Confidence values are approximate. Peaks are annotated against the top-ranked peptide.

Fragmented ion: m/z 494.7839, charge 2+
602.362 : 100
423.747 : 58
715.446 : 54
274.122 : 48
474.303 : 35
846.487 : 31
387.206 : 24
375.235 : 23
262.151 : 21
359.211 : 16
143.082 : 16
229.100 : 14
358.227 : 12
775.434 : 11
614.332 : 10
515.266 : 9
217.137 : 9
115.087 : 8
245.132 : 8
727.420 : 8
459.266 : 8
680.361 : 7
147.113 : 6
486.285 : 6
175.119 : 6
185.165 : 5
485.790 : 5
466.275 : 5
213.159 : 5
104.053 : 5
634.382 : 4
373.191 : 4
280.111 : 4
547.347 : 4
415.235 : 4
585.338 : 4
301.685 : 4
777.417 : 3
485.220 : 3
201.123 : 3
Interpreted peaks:
  104.053 imm M
  115.087 a2
  143.082 b2
  175.119 y1
  185.165 internal VL-CO
  201.123 internal LS
  213.159 internal VL
  217.137 internal MI-CO
  245.132 internal MI
  262.151 y2
  274.122 b3
  301.685 y5 2+
  358.227 y6 2+
  359.211 a4
  373.191 internal MIQ
  375.235 y3
  387.206 b4
  415.235 y7-NH3 2+
  423.747 y7 2+
  459.266 y8 2+
  474.303 y4
  515.266 b5
  585.338 y5-NH3
  602.362 y5
  614.332 b6
  715.446 y6
  727.420 b7
  846.487 y7
Candidates, best first: {"AAMIQVLSR": "99%"}
Modified residues: none | Chemical formula: C42H77N13O12S | Monoisotopic mass: 987.5535 Da | Precursor error: -0.3 ppm | Bonds covered: 8 of 8

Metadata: Conditions of this sample: run type: standard. Fragmentation technique: HCD. The peptides are synthetic standards.